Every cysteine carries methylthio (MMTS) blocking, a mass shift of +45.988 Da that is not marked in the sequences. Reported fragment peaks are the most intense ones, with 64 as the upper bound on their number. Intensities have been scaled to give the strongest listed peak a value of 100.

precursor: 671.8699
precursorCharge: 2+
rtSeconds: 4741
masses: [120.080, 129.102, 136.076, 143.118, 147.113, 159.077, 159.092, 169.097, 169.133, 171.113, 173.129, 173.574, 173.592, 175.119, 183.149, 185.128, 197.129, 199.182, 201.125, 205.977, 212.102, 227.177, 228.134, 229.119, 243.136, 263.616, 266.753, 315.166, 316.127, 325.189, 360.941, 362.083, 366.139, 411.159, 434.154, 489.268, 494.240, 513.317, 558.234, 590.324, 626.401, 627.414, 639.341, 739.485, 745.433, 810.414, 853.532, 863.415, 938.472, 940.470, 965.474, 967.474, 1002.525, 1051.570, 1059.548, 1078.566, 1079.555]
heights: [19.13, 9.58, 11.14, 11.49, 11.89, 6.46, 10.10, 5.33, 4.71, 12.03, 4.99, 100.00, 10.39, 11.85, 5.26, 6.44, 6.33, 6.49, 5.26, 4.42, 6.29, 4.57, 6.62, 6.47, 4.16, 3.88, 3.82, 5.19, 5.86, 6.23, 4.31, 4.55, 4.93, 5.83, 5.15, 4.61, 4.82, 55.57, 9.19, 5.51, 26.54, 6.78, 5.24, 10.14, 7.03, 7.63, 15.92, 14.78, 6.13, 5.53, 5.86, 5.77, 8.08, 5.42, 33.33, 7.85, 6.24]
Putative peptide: GLLGCNIIPLQR
Conf.: very strong, 99%
Elemental formula: C58H103N17O15S2; Theoretical neutral mass: 1341.7261 Da; Precursor mass error: -0.6 ppm; Share of listed intensity explained: 32%; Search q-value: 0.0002; Protein: 26S proteasome non-ATPase regulatory subunit 9 (Psmd9, Q9CR00); Protein's organism: Mus musculus; Measured neutral mass: 1341.725 Da
Peak assignments: y1+ +R 175.119 | y4+ +PLQ 513.317 | y5+ +I 626.401 | y6+ +I 739.485 | y7+ +N 853.532 | y8+ +C 1002.525 | y9+ +G 1059.548 | b2+ +GL 171.113 | a2+ 143.118 | internal LGCN 434.154

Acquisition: Origin (species): Mus musculus. Sample conditions: material: lacrimal gland; strain: BALB/c; health: healthy control; time: 38 weeks of age; extract: urea lysate, S-Trap tryptic digest. The proteins underwent trypsin digestion. The instrument in this experiment was Orbitrap Fusion ETD; ions were fragmented by HCD.